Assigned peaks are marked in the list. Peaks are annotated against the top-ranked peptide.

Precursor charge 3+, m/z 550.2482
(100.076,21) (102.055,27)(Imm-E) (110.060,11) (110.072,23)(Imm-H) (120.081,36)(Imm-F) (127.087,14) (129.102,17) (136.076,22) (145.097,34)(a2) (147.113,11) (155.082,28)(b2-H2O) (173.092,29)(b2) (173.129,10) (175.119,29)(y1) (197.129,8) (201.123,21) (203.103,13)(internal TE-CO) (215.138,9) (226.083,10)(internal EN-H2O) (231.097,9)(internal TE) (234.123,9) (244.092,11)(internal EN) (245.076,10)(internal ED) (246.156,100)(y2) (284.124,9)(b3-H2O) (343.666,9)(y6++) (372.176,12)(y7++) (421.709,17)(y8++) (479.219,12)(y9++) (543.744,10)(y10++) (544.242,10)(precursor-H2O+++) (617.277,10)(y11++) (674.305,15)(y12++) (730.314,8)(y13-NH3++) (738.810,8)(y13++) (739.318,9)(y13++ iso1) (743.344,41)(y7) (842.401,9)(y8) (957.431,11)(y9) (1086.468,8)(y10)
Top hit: ATENFEDVGHSTDAR (confident, 99%)
Mods: none; Calculated monoisotopic mass: 1647.7125 Da; Bonds covered: 10 of 14; From protein: Cytochrome b5 (CYB5A, P00167); Species: Homo sapiens; Observed mass: 1647.723 Da; Residues the ladder does not order: A1-T2, H10-D13

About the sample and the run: Organism: Homo sapiens. Recorded for this sample: method: Q Exactive, LC-MS/MS. These are HCD spectra.